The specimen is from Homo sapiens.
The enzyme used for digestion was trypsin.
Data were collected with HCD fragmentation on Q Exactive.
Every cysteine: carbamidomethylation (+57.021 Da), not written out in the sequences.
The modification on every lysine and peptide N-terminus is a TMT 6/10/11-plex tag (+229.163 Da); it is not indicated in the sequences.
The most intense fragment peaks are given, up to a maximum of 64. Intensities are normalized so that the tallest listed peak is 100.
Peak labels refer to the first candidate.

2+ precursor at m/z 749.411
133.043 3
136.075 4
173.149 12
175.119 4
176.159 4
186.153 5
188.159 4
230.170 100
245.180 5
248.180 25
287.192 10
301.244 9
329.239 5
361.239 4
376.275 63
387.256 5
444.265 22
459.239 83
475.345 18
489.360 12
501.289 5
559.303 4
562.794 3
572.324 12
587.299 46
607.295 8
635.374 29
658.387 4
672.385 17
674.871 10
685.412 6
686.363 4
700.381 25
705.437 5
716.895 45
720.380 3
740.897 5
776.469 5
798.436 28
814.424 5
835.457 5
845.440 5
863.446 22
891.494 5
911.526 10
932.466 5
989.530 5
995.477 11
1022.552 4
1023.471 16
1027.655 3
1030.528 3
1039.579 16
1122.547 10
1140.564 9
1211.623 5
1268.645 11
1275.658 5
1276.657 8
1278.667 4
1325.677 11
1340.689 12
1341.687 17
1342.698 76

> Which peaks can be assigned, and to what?
376.275 (y1 +K); 475.345 (y2 +V); 635.374 (y3 +C); 798.436 (y4 +Y); 911.526 (y5 +L); 1039.579 (y6 +Q); 1211.623 (y8 +GN(deam)); 287.192 (b1 +G); 459.239 (b3 +GN(deam)); 587.299 (b4 +Q); 700.381 (b5 +L); 863.446 (b6 +Y); 1023.471 (b7 +C); 1122.547 (b8 +V); 1022.552 (y6-NH3); 845.440 (b6-H2O); 559.303 (a4); 672.385 (a5); 995.477 (a7); 740.897 (p-NH3^2); 133.043 (immonium C(cam)); 136.075 (immonium Y); 230.170 (cleaved tag)

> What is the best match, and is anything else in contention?
  GGN(deam)QLYCVK [secure, 98%]

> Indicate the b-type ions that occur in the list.
b1, b3, b4, b5, b6, b7 and b8.

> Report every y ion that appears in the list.
y1, y2, y3, y4, y5, y6 and y8.

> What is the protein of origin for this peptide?
Complement component C6 (C6, P13671), residues 891 to 899.

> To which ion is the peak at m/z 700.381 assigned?
mz=700.381; ion=b5; description=the first 5 residues (GGNQL), charge 1+